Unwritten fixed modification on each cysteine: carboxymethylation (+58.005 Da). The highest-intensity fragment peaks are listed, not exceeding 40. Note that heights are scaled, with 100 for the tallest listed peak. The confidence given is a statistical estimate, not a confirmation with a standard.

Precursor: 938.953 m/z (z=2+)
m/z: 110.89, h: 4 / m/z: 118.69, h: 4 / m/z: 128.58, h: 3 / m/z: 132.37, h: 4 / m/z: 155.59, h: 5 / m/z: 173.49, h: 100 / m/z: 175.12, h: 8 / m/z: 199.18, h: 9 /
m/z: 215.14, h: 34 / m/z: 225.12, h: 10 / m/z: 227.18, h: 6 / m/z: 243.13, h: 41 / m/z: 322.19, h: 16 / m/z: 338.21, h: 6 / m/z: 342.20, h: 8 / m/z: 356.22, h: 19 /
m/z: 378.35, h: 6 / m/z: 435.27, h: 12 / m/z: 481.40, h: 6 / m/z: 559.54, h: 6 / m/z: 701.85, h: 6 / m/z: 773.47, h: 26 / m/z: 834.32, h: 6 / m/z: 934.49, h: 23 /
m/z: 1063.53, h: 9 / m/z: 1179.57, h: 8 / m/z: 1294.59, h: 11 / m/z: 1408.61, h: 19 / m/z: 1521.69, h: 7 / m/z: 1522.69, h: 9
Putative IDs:
  EIILDDDECPLQIFR, 99%
Monoisotopic mass: 1875.8924 Da | Share of listed intensity explained: 61% | Bonds covered: 9 of 14 | Protein: Afadin (AFDN, P55196) | Position in protein: 316-330 | Neutral mass: 1875.891 Da | Order not fixed by the main ion series: E1-I2, P10-Q12
Annotated peaks: 175.12 -> y1; 199.18 -> II-CO internal; 215.14 -> a2; 225.12 -> b2-H2O; 227.18 -> II internal; 243.13 -> b2; 322.19 -> y2; 338.21 -> b3-H2O; 342.20 -> ILD internal; 356.22 -> b3; 435.27 -> y3; 773.47 -> y6; 934.49 -> y7; 1063.53 -> y8; 1408.61 -> y11; 1521.69 -> y12; 1522.69 -> y12+i

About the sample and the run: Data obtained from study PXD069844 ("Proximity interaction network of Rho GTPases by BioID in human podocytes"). Source species: Homo sapiens. The sample: material: immortalized podocytes, streptavidin pulldown; treatment: BioID bait Rac1; genotype: wild type. Protein cleavage by trypsin. The spectra were recorded on Orbitrap Fusion.